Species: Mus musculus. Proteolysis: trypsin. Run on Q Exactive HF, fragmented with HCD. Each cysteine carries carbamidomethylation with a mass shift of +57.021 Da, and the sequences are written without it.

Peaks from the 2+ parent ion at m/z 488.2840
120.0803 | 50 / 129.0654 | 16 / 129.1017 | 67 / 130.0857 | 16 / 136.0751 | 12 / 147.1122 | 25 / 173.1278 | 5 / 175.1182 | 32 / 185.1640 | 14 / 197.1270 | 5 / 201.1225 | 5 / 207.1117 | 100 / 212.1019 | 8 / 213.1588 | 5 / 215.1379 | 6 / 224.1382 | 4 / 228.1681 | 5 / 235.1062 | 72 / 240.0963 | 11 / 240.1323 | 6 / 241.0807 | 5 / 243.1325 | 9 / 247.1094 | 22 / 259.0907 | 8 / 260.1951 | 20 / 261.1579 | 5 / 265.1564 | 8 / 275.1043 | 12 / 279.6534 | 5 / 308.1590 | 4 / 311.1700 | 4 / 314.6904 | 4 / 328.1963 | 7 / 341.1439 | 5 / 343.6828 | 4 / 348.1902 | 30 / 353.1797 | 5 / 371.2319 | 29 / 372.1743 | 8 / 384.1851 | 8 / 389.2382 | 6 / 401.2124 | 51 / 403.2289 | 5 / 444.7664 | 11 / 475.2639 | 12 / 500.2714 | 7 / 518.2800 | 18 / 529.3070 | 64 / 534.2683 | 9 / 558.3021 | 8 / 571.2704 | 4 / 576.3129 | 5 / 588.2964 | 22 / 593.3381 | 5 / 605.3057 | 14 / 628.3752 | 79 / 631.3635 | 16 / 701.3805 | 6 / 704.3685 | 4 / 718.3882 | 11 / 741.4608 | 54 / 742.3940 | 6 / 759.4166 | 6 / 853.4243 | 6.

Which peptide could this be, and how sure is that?
SFLVKPER 99%

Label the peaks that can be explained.
a2 = 207.11 | y5 = 628.38 | b2 = 235.11 | y4 = 529.31 | y6 = 741.46 | y3 = 401.21 | F immonium = 120.08 | y1 = 175.12 | b3 = 348.19 | y6++ = 371.23 | internal LV-CO = 185.16 | y7++ = 444.77 | y3-NH3 = 384.19 | y4++ = 265.16 | b6-NH3++ = 328.20 | internal VK = 228.17 | internal LV = 213.16 | internal FL = 261.16 | y5++ = 314.69

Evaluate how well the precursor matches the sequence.
By calculation the m/z is 488.2847, which means an error of -1.5 ppm.

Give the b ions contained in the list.
b2 and b3.